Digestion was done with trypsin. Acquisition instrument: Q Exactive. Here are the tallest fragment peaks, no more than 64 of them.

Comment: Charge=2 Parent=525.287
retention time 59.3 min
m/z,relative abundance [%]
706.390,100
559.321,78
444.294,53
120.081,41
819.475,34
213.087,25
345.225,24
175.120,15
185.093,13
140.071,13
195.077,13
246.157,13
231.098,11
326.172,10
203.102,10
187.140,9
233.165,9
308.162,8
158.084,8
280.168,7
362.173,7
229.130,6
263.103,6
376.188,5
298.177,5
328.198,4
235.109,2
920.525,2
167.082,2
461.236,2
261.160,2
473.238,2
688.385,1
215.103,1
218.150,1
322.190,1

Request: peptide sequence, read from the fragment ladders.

Precursor at m/z 525.287 and 2+, hence neutral mass 1048.559 Da.

y ladder from the C-terminus, baseline water + proton = 19.018:
y1 175.120: +156.102 = R
y2 246.157: +71.037 = A
y3 345.225: +99.068 = V
y4 444.294: +99.069 = V
y5 559.321: +115.027 = D
y6 706.390: +147.069 = F
y7 819.475: +113.085 = L/I
y8 920.525: +101.050 = T
Beyond the last y ion, up to the whole peptide (MH+): 129.04 = E

Matched to ETIFDVVAR, 1048.555 Da calc. These steps cannot tell L from I.

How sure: 0.99
Ions assigned: 706.390 -> y6; 559.321 -> y5; 444.294 -> y4; 120.081 -> immonium F; 819.475 -> y7; 213.087 -> b2-H2O; 345.225 -> y3; 175.120 -> y1; 246.157 -> y2; 231.098 -> b2; 326.172 -> b3-H2O; 203.102 -> a2; 233.165 -> internal-IF-CO; 362.173 -> internal-FDV; 229.130 -> y2-NH3; 263.103 -> internal-FD; 376.188 -> internal-IFD; 328.198 -> y3-NH3; 235.109 -> internal-FD-CO; 920.525 -> y8; 261.160 -> internal-IF; 473.238 -> b4-H2O; 688.385 -> y6-H2O; 215.103 -> internal-DV